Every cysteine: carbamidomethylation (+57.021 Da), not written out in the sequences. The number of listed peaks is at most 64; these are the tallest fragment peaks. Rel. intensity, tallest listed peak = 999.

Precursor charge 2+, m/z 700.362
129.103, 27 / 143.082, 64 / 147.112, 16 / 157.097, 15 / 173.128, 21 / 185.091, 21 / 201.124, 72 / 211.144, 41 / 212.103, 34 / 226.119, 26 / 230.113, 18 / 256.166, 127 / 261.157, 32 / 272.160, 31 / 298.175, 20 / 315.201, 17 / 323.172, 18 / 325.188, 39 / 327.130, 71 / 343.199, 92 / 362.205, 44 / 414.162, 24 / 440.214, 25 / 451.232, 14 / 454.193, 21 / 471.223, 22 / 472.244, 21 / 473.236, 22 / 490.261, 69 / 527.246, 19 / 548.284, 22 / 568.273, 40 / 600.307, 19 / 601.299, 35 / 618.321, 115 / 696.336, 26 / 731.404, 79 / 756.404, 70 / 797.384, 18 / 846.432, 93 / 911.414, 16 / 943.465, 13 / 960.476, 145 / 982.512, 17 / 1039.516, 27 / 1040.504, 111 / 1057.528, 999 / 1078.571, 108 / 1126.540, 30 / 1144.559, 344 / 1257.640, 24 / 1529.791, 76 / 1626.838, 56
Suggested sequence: AALSPNDIQQTNK [0.99]
Mods: none
Chemical formula: C58H98N18O22
Share of listed intensity explained: 84%
Cleavages seen: 11 of 12
Order not shown by the fragments: none
Annotation: y1-H2O (129.103), b2 (143.082), y1 (147.112), int. SP-CO (157.097), int. LS-CO (173.128), int. SP (185.091), int. LS (201.124), int. PN (212.103), int. QT (230.113), b3 (256.166), y2 (261.157), int. ALS (272.160), int. LSP (298.175), a4 (315.201), b4-H2O (325.188), int. PND (327.130), b4 (343.199), y3 (362.205), int. SPND (414.162), int. PNDI (440.214), int. NDIQ (471.223), y4-NH3 (473.236), y4 (490.261), int. PNDIQ (568.273), y5-H2O (600.307), y5-NH3 (601.299), y5 (618.321), int. PNDIQQ (696.336), y6 (731.404), y7 (846.432), y8 (960.476), y9-H2O (1039.516), y9-NH3 (1040.504), y9 (1057.528), y10-H2O (1126.540), y10 (1144.559), y11 (1257.640)

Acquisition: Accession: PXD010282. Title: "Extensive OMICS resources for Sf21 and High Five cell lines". The study covers Spodoptera frugiperda and Trichoplusia ni. Sample details: strain: High Five; material: cells; extract: tryptic peptides, high pH reversed-phase prefractionated; method: MaxQuant Andromeda peak list, HCD FTMS. The digestion used trypsin. Multiply charged fragments may be listed at their singly charged m/z, since the data were charge-deconvoluted.